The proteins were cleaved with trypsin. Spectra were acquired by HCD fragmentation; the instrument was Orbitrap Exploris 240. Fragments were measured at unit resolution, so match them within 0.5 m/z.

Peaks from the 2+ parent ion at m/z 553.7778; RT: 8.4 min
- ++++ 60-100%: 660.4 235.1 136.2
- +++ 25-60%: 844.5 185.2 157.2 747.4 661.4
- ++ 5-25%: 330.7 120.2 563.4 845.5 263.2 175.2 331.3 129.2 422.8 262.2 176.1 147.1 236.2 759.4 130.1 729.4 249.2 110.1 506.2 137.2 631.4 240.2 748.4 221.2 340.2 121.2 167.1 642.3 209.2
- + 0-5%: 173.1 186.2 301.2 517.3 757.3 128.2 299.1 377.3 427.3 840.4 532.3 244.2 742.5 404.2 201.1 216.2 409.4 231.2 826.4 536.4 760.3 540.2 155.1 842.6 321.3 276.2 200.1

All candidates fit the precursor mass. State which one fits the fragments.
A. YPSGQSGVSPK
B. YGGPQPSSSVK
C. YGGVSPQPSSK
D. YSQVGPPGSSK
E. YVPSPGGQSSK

Answer: E

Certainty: 99%
Fragment ions: y7 = 660.4 | a2 = 235.1 | y9 = 844.5 | y8 = 747.4 | y7 isotope = 661.4 | y7++ = 330.7 | y6 = 563.4 | y9 isotope = 845.5 | b2 = 263.2 | y1-H2O = 129.2 | y9++ = 422.8 | y1 = 147.1 | y8-H2O = 729.4 | y8 isotope = 748.4 | y2-H2O = 216.2 | y9-H2O = 826.4 | y3 = 321.3